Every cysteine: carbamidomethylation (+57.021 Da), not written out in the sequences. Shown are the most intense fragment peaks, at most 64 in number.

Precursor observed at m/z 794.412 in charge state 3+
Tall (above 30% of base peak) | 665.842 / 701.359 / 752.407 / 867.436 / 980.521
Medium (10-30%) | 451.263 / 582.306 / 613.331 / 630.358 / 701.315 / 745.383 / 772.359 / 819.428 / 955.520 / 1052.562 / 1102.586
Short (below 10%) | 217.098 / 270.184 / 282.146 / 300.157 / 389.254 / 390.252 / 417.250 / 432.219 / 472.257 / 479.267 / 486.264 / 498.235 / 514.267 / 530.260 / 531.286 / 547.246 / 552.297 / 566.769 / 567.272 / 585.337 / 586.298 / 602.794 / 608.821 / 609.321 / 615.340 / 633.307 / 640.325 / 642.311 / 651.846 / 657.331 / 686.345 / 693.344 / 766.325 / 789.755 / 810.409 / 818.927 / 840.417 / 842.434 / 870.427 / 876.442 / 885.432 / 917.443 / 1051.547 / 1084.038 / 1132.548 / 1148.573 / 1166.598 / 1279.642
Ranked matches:
  VVAFNVDPLFNNAIDGLMYIR (confident, 99%)
PTMs: none
Monoisotopic mass: 2380.2249 Da
Explained intensity: 64%
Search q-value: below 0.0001
Observed mass: 2380.214 Da
Fragment assignments: y7 = 867.436; y8 = 980.521; y6 = 752.407; b6 = 630.358; b7 = 745.383; y4 = 582.306; b9 = 955.520; y3 = 451.263; b10 = 1102.586; b6-NH3 = 613.331; b5 = 531.286; y14-NH3++ = 810.409; int. PLFN = 472.257; int. PLFNNA = 657.331; y15++ = 876.442; int. PLFNN = 586.298; a4 = 389.254; int. VAFN = 432.219; y14++ = 818.927; b5-NH3 = 514.267; y11++ = 640.325; b4 = 417.250; b8 = 842.434; y11 = 1279.642; y9 = 1051.547; b3 = 270.184; y10-NH3 = 1148.573

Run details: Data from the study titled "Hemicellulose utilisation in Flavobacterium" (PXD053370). The sample was taken from Flavobacterium sp. F52. Recorded for this sample: strain: DSM2064 (UW101); material: whole cells; medium: minimal A medium with glucose. For digestion, trypsin was used. MS/MS acquired on Orbitrap Fusion.